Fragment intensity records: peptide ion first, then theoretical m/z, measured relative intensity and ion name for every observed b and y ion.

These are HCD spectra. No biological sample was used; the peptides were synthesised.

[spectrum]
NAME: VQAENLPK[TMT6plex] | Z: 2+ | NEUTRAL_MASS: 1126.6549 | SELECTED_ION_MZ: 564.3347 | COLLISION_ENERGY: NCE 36
|mass|int|annotation|
|:-:|:-:|:-:|
|228.1343|230|b2|
|299.1714|90|b3|
|376.2757|110|y1|
|428.2140|50|b4|
|473.3285|1000|y2|
|542.2569|10|b5|
|586.4125|80|y3|
|655.3409|30|b6|
|700.4555|140|y4|
|829.4981|100|y5|
|900.5352|230|y6|

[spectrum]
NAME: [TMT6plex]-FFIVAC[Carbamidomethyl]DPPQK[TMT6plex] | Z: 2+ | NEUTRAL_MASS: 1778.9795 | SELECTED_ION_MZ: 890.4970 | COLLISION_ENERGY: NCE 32
|mass|int|annotation|
|:-:|:-:|:-:|
|376.2757|60|y1|
|377.2386|100|b1|
|504.3343|30|y2|
|524.3070|150|b2|
|601.3871|80|y3|
|637.3911|180|b3|
|698.4398|1000|y4|
|736.4595|150|b4|
|807.4966|80|b5|
|813.4668|20|y5|
|967.5273|30|b6|
|973.4974|30|y6|
|1044.5345|60|y7|
|1082.5542|420|b7|
|1143.6029|40|y8|
|1256.6870|20|y9|
|1403.7555|10|y10|

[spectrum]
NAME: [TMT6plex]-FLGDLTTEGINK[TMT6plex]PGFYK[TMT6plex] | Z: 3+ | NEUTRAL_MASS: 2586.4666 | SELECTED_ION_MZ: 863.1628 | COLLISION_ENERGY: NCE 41
|mass|int|annotation|
|:-:|:-:|:-:|
|376.2757|480|y1|
|377.2386|650|b1|
|490.3227|250|b2|
|539.3391|180|y2|
|547.3442|110|b3|
|662.3711|1000|b4|
|686.4075|80|y3|
|743.4290|100|y4|
|775.4551|170|b5|
|840.4817|430|y5|
|876.5028|100|b6|
|977.5505|40|b7|
|1106.5931|60|b8|
|1163.6146|80|b9|

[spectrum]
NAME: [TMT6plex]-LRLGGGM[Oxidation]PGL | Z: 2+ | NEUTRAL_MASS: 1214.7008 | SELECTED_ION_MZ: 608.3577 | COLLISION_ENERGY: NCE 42
|mass|int|annotation|
|:-:|:-:|:-:|
|132.1019|40|y1|
|189.1234|80|y2|
|286.1761|1000|y3|
|343.2543|110|b1|
|363.7448|50|b5^2|
|392.2556|290|b6^2|
|465.7733|160|b7^2|
|499.3554|60|b2|
|514.2996|20|b8^2|
|542.8104|30|b9^2|
|612.4395|10|b3|
|669.4609|10|b4|
|726.4824|50|b5|
|783.5038|270|b6|
|930.5392|50|b7|

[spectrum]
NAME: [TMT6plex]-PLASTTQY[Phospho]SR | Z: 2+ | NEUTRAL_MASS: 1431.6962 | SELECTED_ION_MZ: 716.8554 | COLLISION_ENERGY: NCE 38
|mass|int|annotation|
|:-:|:-:|:-:|
|175.1190|1000|y1|
|262.1510|120|y2|
|327.2230|100|b1|
|440.3070|660|b2|
|505.1806|70|y3|
|511.3441|530|b3|
|598.3762|300|b4|
|633.2392|90|y4|
|699.4238|220|b5|
|734.2869|160|y5|
|800.4716|190|b6|
|835.3346|170|y6|
|922.3666|360|y7|
|928.5301|230|b7|
|993.4037|380|y8|
|1106.4878|150|y9|
|1171.5598|70|b8|
|1258.5918|330|b9|

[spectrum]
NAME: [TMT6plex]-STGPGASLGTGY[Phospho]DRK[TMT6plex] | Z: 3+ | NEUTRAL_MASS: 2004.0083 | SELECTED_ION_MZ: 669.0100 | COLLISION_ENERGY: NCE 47
|mass|int|annotation|
|:-:|:-:|:-:|
|266.6920|570|y2^2|
|317.2022|810|b1|
|324.2055|40|y3^2|
|376.2757|860|y1|
|418.2499|490|b2|
|475.2714|1000|b3|
|524.7549|50|y6^2|
|532.3768|300|y2|
|553.2657|100|y7^2|
|572.3242|30|b4|
|609.8077|20|y8^2|
|629.3456|880|b5|
|647.4038|20|y3|
|653.3237|60|y9^2|
|688.8423|40|y10^2|
|700.3827|470|b6|
|765.8794|40|y12^2|
|787.4147|420|b7|
|794.3901|40|y13^2|
|900.4988|50|b8|
|947.4549|30|y5|
|957.5203|40|b9|
|1105.5240|80|y7|
|1218.6082|20|y8|
|1305.6401|40|y9|
|1358.6190|30|b12|
|1376.6772|30|y10|
|1473.6460|30|b13|

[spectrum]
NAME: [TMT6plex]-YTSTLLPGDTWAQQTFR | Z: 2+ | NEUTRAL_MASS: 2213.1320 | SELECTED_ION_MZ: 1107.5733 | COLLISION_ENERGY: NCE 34
|mass|int|annotation|
|:-:|:-:|:-:|
|175.1190|80|y1|
|322.1874|30|y2|
|393.2336|280|b1|
|423.2350|30|y3|
|494.2812|170|b2|
|551.2936|40|y4|
|581.3132|150|b3|
|653.8124|20|y11^2|
|679.3522|30|y5|
|682.3609|400|b4|
|750.3893|60|y6|
|795.4450|740|b5|
|908.5291|900|b6|
|936.4686|50|y7|
|1037.5164|470|y8|
|1062.6033|20|b8|
|1152.5432|20|y9|
|1177.6302|160|b9|
|1209.5647|40|y10|
|1278.6779|20|b10|
|1306.6174|1000|y11|
|1419.7015|220|y12|
|1464.7572|20|b11|
|1532.7856|80|y13|
|1535.7943|20|b12|
|1633.8333|50|y14|
|1720.8654|60|y15|
|1821.9130|50|y16|